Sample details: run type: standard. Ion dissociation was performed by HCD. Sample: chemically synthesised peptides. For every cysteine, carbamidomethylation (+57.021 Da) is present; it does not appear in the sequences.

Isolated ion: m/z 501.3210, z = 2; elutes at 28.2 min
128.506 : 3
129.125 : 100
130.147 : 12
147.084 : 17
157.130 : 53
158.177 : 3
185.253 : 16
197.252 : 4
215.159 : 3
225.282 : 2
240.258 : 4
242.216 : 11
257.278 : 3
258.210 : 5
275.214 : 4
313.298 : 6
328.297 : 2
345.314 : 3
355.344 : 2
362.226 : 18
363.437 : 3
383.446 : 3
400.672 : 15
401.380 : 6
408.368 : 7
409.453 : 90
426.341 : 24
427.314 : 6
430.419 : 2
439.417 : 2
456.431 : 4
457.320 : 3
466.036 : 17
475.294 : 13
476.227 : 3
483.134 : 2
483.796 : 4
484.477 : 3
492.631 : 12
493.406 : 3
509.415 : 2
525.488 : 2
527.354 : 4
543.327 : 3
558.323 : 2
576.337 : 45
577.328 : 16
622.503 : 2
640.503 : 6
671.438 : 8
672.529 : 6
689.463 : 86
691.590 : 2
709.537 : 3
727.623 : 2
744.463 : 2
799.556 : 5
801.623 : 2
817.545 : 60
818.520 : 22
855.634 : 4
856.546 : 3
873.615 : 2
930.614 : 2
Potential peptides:
* ALKLTLSQK (0.85)
* something unlisted (0.15)
Modifications: none
Chemical formula: C45H84N12O13
Calculated monoisotopic mass: 1000.6281 Da
Precursor mass error: -0.6 ppm
Backbone bonds with an ion: 3 of 8
Precursor neutral mass: 1000.627 Da
Annotated peaks: [(475.29, "y4"), (576.34, "y5"), (930.61, "y8"), (527.35, "b5"), (558.32, "y5-H2O")]